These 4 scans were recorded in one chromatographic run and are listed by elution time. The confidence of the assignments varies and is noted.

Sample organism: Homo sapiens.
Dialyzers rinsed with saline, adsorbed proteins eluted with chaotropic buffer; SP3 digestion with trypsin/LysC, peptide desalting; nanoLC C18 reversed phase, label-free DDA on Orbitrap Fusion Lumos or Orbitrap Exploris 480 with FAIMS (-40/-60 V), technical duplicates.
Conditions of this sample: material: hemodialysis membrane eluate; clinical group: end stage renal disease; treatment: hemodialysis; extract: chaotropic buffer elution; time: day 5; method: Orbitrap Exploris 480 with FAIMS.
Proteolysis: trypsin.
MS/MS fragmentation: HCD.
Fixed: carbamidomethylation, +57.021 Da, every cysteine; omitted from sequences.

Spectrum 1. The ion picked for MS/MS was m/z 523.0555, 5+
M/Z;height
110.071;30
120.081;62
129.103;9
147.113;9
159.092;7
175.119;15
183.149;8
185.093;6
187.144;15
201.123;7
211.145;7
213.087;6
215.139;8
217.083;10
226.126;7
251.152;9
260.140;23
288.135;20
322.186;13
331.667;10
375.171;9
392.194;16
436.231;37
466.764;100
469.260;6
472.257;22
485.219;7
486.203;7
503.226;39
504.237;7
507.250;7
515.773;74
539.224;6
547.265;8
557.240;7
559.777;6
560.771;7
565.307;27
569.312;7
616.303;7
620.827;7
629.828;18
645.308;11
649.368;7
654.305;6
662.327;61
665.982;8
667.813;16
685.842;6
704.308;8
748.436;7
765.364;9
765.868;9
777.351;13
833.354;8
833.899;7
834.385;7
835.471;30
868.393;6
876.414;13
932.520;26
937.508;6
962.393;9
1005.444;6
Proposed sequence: GTFS[Dehydrated]QLSELHCDKLHVDPENFR
ID confidence: 40%
Other possibilities: GT[Dehydrated]FSQLSELHCDKLHVDPENFR (prob. 40%); anything else (prob. 20%)
Neutral mass: 2610.241 Da
Assigned peaks, assuming the first: 110.071 [immonium H]; 120.081 [immonium F]; 175.119 [y1]; 288.135 [b3-H2O]; 322.186 [y2]; 331.667 [y5²⁺]; 375.171 [b4]; 436.231 [y3]; 485.219 [b5-H2O]; 486.203 [b5-NH3]; 503.226 [b5]; 507.250 [y8²⁺]; 547.265 [y4-H2O]; 616.303 [b6]; 645.308 [y5-NH3]; 662.327 [y5]; 665.982 [y16³⁺]; 765.364 [y12²⁺]; 765.868 [y12²⁺ iso1]; 777.351 [y6]; 833.899 [y13²⁺]; 876.414 [y7]

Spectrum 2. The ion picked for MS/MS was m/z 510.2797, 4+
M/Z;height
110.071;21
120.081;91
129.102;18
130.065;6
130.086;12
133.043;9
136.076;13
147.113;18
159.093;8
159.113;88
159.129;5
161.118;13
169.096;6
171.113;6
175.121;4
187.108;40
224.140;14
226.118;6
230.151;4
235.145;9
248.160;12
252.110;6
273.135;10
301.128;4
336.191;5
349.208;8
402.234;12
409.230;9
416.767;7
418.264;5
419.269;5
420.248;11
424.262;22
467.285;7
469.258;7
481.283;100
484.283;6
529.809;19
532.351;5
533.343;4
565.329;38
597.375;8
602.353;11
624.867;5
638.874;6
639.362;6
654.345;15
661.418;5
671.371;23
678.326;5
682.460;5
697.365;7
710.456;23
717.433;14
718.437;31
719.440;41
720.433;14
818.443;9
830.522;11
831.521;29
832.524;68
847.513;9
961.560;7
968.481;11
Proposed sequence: none found
Neutral mass: 2037.090 Da

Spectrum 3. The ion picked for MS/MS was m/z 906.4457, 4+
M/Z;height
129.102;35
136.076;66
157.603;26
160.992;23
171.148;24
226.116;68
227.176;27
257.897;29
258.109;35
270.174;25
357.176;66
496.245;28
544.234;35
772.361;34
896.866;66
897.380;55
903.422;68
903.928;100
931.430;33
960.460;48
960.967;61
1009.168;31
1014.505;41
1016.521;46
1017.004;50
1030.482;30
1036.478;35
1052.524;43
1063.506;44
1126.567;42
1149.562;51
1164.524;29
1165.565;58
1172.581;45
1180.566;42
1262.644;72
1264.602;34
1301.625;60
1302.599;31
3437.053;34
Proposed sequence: IDQLEGDHQLIQEALIFDN[Deamidated]KHTNYTMEHIR
ID confidence: 55%
Other possibilities: IDQLEGDHQLIQEALIFDNKHTN[Deamidated]YTMEHIR (prob. 15%); anything else (prob. 30%)
Neutral mass: 3621.754 Da
Assigned peaks, assuming the first: 136.076 [immonium Y]; 357.176 [b3]; 903.928 [y14²⁺]; 960.460 [y15²⁺]; 960.967 [y15²⁺ iso1]; 1017.004 [y16²⁺]; 1036.478 [b9]; 1052.524 [y17²⁺]; 1063.506 [y8]; 1149.562 [b10]; 1262.644 [b11]; 1301.625 [y10]

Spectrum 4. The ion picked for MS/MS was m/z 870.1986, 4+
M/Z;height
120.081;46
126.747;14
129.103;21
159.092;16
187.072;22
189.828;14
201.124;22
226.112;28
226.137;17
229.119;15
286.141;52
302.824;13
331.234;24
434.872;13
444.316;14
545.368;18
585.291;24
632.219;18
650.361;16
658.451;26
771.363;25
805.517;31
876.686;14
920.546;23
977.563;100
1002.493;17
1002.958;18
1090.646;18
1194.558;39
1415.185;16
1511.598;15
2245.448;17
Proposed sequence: ADVVEAWIADKETSLKTNGN[Deamidated]GADLGDFLTLLAK at M+1
ID confidence: 45%
Other possibilities: ADVVEAWIADKETSLKTN[Deamidated]GNGADLGDFLTLLAK at M+1 (prob. 45%); anything else (prob. 10%)
Neutral mass: 3476.765 Da (M+1 peak)
Assigned peaks, assuming the first: 120.081 [immonium F]; 129.103 [y1-H2O]; 159.092 [immonium W]; 187.072 [b2]; 201.124 [y2-NH3]; 229.119 [int. VE]; 286.141 [b3]; 331.234 [y3]; 444.316 [y4]; 545.368 [y5]; 585.291 [b6]; 658.451 [y6]; 771.363 [b7]; 805.517 [y7]; 920.546 [y8]; 977.563 [y9]; 1090.646 [y10]